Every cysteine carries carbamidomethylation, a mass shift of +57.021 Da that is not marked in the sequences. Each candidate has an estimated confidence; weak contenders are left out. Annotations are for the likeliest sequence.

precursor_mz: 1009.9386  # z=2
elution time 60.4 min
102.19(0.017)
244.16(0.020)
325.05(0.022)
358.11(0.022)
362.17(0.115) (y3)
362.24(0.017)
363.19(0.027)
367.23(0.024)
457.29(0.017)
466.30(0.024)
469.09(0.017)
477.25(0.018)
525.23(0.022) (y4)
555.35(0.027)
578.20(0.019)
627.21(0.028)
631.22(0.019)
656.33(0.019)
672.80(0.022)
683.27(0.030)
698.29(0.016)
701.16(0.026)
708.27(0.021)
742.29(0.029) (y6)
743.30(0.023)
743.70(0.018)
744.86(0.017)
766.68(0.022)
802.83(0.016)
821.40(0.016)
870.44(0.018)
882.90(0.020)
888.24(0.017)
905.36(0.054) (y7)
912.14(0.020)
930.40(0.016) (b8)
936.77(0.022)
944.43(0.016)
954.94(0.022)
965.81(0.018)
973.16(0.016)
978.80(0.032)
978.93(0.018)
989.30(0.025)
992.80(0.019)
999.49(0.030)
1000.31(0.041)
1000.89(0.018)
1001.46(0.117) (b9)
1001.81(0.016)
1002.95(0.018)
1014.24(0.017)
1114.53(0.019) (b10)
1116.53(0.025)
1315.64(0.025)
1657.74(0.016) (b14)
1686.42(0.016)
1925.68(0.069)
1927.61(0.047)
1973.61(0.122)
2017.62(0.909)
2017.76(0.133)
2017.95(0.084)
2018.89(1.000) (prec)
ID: NKDNQCGIALYGCYPVM[+15.9949] (90%)
Mass error: -3.4 ppm; Share of listed intensity explained: 37%

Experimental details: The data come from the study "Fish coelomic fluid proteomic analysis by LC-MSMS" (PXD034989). Proteolysis: trypsin. Analysis was carried out on timsTOF Pro.